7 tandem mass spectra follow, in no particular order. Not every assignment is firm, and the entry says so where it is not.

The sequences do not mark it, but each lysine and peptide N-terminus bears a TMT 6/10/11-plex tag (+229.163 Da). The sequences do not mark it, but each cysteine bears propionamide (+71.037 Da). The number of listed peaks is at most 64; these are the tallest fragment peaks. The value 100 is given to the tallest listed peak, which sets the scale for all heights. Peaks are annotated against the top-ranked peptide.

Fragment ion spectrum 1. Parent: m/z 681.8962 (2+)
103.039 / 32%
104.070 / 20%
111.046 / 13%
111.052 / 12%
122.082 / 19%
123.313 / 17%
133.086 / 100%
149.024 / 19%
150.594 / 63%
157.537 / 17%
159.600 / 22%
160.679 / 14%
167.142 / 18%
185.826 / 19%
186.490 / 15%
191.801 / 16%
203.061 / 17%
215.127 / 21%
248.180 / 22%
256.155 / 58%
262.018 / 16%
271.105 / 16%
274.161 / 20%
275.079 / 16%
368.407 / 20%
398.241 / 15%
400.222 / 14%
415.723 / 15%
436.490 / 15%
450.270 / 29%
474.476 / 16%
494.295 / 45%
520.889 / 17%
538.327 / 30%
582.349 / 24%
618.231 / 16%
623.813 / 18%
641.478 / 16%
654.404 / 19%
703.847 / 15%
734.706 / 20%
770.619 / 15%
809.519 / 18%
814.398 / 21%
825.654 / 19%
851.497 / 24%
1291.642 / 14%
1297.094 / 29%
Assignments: none
Rank 1: none found
Precursor neutral mass: 1361.778 Da

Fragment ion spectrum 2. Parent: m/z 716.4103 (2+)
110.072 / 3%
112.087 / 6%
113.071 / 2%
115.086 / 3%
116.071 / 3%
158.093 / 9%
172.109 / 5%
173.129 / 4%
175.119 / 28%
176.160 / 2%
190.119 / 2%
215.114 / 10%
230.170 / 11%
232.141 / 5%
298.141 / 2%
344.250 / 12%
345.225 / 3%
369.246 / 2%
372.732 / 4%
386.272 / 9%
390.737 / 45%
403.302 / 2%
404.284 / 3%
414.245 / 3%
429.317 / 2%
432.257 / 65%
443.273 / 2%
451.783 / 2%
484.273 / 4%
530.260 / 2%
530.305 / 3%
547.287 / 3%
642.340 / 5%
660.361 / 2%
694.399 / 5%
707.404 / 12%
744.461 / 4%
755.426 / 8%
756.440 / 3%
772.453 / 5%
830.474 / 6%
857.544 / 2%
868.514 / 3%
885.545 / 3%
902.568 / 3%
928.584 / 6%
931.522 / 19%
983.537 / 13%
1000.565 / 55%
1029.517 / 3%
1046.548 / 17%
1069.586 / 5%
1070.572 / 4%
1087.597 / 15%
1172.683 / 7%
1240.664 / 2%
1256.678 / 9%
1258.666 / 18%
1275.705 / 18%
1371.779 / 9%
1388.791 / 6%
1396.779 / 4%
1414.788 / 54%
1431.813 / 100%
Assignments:
precursor: 1431.813
y4: 432.257
b7: 1000.565
y1: 175.119
b8: 1087.597
b7-NH3: 983.537
precursor-H2O++: 707.404
cleaved tag: 230.170
y2-NH3: 215.114
y1-NH3: 158.093
Imm-R-NH3: 112.087
y2: 232.141
b8-H2O: 1069.586
b8-NH3: 1070.572
y7++: 372.732
y4-H2O: 414.245
y3: 345.225
b10-NH3: 1240.664
Rank 1: ELDTVRGSLGR, 45%
Precursor neutral mass: 1430.806 Da

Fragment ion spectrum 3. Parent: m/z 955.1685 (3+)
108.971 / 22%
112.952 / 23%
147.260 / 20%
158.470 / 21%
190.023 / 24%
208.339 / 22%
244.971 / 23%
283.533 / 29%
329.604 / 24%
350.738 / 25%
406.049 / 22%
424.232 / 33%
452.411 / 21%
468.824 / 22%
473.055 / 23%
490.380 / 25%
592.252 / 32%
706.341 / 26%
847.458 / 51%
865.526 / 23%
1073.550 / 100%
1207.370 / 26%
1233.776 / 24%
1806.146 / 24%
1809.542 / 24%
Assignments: none
Rank 1: unknown
Precursor neutral mass: 2862.484 Da

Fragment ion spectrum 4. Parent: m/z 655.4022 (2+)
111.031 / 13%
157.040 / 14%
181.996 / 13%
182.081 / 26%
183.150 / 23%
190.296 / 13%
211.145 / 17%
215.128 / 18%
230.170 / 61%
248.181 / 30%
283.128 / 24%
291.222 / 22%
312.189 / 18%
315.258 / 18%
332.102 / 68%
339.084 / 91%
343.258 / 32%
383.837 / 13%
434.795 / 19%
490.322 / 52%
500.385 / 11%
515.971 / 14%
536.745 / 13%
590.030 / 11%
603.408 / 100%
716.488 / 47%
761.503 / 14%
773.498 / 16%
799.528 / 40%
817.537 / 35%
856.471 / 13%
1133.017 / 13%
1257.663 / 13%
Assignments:
b3: 603.408
cleaved tag: 230.170
b2: 490.322
b4: 716.488
b5-H2O: 799.528
b5: 817.537
b1: 343.258
y1: 182.081
y2: 283.128
int. PL-CO: 183.150
a1: 315.258
int. LTP: 312.189
int. PL: 211.145
Rank 1: LFILTPLTY, 95%
Monoisotopic mass: 1308.7896 Da; Explained intensity: 53%; Backbone bonds with an ion: 7 of 8; Organism: Mus musculus; Precursor neutral mass: 1308.790 Da; Order taken from the database: P6-L7

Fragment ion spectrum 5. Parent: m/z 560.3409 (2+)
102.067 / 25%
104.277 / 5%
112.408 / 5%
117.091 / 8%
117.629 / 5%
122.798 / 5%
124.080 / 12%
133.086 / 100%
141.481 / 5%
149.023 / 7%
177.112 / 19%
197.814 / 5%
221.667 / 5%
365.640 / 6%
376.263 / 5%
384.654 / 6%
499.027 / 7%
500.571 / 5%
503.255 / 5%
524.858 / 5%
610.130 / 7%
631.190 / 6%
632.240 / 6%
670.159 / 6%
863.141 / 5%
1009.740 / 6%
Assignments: none
Rank 1: not identified
Precursor neutral mass: 1118.667 Da

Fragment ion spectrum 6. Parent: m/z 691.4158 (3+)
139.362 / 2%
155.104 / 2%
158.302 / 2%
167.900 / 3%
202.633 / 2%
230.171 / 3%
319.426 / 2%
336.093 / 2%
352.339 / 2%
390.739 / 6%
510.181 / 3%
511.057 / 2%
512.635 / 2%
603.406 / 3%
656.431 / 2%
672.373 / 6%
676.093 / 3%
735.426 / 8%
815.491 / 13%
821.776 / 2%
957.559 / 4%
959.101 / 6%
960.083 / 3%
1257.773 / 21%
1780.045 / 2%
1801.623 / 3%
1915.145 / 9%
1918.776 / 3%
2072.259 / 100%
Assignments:
b8: 1257.773
y6: 815.491
b10++: 735.426
y4: 603.406
cleaved tag: 230.171
Rank 1: GIVNATKDPDAVGK, 35%
Precursor neutral mass: 2071.226 Da

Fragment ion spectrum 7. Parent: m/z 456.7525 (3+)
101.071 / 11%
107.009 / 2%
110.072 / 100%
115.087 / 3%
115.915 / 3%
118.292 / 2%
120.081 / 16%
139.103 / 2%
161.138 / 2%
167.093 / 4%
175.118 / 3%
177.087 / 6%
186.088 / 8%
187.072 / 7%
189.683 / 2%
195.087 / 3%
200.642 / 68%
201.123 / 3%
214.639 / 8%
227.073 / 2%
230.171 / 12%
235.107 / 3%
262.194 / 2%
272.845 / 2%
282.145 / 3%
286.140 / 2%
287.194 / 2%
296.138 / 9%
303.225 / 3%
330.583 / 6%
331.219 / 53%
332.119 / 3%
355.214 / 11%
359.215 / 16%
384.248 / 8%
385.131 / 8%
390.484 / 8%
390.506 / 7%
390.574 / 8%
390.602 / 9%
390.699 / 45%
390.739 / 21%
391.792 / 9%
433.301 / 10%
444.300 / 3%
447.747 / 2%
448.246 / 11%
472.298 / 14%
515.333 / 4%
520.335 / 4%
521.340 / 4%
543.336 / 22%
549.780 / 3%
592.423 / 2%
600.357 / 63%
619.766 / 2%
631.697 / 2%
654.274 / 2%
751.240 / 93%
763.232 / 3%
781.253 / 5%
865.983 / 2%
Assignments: none
Rank 1: not identified
Precursor neutral mass: 1367.236 Da

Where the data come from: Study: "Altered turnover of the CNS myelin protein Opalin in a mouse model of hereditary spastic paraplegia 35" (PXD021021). Organism of origin: Mus musculus. Proteolytic enzyme: trypsin. The mass spectrometer was LTQ Orbitrap Velos. Where isotope peaks gave a fragment's charge, it was converted to its singly charged m/z.